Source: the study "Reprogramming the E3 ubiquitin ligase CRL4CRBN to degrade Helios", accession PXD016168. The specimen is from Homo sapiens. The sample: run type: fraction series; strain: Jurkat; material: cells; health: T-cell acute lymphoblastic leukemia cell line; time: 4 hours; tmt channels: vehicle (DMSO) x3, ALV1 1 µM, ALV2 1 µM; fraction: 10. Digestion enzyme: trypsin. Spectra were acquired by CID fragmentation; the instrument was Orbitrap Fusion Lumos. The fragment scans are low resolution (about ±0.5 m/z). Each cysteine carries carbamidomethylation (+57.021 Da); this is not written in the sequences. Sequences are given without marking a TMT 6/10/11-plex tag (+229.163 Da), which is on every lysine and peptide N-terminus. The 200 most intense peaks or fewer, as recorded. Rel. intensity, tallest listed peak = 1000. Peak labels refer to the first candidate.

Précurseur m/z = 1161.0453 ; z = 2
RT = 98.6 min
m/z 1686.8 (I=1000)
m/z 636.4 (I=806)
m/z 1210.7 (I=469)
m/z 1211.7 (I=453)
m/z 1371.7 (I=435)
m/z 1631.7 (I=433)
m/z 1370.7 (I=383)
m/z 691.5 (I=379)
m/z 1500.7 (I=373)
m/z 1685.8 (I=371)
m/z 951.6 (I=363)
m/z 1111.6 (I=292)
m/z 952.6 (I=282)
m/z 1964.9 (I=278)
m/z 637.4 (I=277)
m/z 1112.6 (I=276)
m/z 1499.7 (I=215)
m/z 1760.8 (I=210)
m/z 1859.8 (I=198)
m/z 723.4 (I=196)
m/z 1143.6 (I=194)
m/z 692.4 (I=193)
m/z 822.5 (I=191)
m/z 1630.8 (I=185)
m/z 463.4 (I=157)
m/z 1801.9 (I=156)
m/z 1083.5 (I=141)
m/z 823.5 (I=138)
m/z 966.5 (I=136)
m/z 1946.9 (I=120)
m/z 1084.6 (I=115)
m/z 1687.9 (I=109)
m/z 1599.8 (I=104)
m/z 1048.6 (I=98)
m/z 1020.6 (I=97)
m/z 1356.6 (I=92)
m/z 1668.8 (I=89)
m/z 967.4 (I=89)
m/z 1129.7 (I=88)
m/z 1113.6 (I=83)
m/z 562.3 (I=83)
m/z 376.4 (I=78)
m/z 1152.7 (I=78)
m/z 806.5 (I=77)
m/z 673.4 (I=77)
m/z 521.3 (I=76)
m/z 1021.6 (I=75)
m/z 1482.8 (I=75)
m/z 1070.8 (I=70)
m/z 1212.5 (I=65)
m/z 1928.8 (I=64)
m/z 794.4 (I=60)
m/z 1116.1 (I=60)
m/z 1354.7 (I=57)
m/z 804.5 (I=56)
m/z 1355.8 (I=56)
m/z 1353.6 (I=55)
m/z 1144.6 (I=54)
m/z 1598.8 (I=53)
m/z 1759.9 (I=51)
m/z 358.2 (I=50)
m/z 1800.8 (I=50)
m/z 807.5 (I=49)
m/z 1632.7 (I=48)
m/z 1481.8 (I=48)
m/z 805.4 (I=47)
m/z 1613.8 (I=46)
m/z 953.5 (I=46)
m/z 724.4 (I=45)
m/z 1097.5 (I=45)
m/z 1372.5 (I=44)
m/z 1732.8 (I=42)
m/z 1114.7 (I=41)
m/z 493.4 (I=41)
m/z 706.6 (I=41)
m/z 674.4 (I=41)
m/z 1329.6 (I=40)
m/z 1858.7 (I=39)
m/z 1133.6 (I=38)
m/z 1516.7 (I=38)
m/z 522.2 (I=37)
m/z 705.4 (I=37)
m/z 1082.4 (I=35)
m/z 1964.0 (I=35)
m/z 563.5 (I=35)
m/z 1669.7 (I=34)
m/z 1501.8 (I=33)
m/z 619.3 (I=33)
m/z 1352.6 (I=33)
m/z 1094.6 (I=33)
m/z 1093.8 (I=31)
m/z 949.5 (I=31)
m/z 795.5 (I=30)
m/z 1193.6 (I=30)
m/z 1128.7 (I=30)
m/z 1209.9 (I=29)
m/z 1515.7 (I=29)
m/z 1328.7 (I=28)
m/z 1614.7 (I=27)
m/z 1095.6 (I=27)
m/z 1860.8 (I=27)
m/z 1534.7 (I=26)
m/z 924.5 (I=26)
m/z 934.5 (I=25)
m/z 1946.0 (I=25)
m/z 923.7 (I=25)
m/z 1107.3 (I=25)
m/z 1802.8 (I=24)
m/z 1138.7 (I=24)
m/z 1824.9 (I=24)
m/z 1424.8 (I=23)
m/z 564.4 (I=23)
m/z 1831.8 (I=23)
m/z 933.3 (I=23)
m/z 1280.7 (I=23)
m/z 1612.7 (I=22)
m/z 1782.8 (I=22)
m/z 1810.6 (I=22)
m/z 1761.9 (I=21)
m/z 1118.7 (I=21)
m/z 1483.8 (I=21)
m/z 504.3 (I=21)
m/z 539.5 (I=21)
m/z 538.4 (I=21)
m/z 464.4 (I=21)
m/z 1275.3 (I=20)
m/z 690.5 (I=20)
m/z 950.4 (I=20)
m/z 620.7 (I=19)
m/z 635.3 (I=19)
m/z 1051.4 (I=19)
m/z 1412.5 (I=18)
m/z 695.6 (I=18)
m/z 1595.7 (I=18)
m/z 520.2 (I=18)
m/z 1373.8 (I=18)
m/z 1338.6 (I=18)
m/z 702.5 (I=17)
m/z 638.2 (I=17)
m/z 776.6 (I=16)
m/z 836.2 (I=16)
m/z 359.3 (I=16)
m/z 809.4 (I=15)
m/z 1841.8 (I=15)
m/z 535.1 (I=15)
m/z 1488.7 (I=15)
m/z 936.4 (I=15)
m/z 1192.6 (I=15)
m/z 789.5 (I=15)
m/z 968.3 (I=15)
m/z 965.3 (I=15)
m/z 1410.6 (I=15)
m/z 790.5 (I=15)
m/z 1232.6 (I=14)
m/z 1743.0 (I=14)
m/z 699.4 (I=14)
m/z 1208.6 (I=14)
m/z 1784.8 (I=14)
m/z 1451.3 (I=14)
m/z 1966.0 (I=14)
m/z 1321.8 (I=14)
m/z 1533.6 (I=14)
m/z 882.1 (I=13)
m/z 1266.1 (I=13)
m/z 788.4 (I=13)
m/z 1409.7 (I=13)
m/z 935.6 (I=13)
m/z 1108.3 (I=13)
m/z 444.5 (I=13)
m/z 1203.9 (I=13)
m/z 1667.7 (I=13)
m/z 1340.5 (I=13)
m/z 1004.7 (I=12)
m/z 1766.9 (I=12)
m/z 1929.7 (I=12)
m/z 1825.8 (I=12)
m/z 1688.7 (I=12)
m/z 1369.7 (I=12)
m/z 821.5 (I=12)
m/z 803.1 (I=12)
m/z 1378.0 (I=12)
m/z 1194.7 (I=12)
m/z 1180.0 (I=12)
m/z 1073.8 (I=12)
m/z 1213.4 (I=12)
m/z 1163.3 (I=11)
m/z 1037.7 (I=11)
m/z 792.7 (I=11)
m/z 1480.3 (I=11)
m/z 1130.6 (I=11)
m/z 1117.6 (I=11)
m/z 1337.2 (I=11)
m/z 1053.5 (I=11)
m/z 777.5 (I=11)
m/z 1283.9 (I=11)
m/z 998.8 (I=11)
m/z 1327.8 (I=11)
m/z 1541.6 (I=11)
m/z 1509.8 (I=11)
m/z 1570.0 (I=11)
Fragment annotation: [(376.4, "y1 +K"), (463.4, "y2 +S"), (562.3, "y3 +V"), (691.5, "y4 +E"), (806.5, "y5 +D"), (966.5, "y6 +C"), (1113.6, "y7 +F"), (1210.7, "y8 +P"), (1370.7, "y9 +C"), (1499.7, "y10 +E"), (1598.8, "y11 +V"), (1685.8, "y12 +S"), (1800.8, "y13 +D"), (1964.0, "y14 +Y"), (358.2, "b1 +Q"), (521.3, "b2 +Y"), (636.4, "b3 +D"), (723.4, "b4 +S"), (822.5, "b5 +V"), (951.6, "b6 +E"), (1111.6, "b7 +C"), (1515.7, "b10 +PFC"), (1630.8, "b11 +D"), (1759.9, "b12 +E"), (1858.7, "b13 +V"), (673.4, "y4-H2O"), (949.5, "y6-NH3"), (1193.6, "y8-NH3"), (1352.6, "y9-H2O"), (1353.6, "y9-NH3"), (1481.8, "y10-H2O"), (1482.8, "y10-NH3"), (1668.8, "y12-NH3"), (1782.8, "y13-H2O"), (1946.9, "y14-NH3"), (504.3, "b2-NH3"), (619.3, "b3-NH3"), (705.4, "b4-H2O"), (804.5, "b5-H2O"), (934.5, "b6-NH3"), (1094.6, "b7-NH3"), (1612.7, "b11-H2O"), (1613.8, "b11-NH3"), (1928.8, "b14-NH3"), (493.4, "a2"), (794.4, "a5"), (1083.5, "a7"), (464.4, "y2 iso1"), (563.5, "y3 iso1"), (637.4, "b3 iso1"), (692.4, "y4 iso1"), (724.4, "b4 iso1"), (807.5, "y5 iso1"), (935.6, "b6-NH3 iso1"), (950.4, "y6-NH3 iso1"), (952.6, "b6 iso1"), (967.4, "y6 iso1"), (1114.7, "y7 iso1"), (1194.7, "y8-NH3 iso1"), (1211.7, "y8 iso1"), (1354.7, "y9-NH3 iso1"), (1483.8, "y10-NH3 iso1"), (1614.7, "b11-NH3 iso1"), (1669.7, "y12-NH3 iso1"), (1929.7, "b14-NH3 iso1")]
Top candidate: QYDSVECPFCDEVSK
P(correct): 99%
Mods: only the fixed ones; Formula: C94[13C]8H155N21[15N]2O34S2; Calculated monoisotopic mass: 2320.0757 Da; Mass error: +0.1 ppm; Share of listed intensity explained: 52%; Backbone bonds with an ion: 14 of 14; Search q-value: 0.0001; Source protein: Cyclin-dependent kinase 9 (CDK9, P50750); Location: 4-18; Organism: Homo sapiens; Order not shown by the fragments: none